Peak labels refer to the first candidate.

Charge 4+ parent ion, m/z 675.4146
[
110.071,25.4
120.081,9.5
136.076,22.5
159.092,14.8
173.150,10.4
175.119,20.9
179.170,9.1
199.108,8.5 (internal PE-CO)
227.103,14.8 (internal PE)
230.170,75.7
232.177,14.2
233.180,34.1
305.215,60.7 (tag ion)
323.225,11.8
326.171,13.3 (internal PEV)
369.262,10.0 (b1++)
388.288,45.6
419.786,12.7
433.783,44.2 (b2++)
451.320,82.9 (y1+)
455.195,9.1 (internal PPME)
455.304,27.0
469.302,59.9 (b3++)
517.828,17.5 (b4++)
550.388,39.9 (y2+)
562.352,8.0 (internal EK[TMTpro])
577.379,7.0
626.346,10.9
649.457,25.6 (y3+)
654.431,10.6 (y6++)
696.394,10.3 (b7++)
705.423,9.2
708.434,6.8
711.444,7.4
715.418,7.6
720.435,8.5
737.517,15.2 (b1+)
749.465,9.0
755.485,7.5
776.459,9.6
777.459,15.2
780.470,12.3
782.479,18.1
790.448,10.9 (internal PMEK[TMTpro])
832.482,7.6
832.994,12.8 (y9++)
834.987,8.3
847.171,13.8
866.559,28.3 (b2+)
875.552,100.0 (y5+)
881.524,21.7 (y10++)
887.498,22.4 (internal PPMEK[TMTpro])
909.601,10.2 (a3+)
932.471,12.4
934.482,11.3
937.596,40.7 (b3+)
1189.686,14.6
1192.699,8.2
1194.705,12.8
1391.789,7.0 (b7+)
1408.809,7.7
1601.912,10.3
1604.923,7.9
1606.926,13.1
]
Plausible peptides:
#1 [TMTpro]-K[TMTpro]EAPPMEK[TMTpro]PEVVK[TMTpro] (confidence 0.99)
Monoisotopic mass: 2697.6245 Da
Share of listed intensity explained: 54%
Backbone bonds with an ion: 9 of 12
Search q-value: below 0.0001
Taxon: Homo sapiens

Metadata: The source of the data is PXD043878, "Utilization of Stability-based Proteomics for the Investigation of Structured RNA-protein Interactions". organism=Homo sapiens. Recorded for this sample: strain: LNCaP; material: nuclear lysate. Proteins were digested with trypsin. Instrument: Orbitrap Exploris 480; fragmentation: HCD.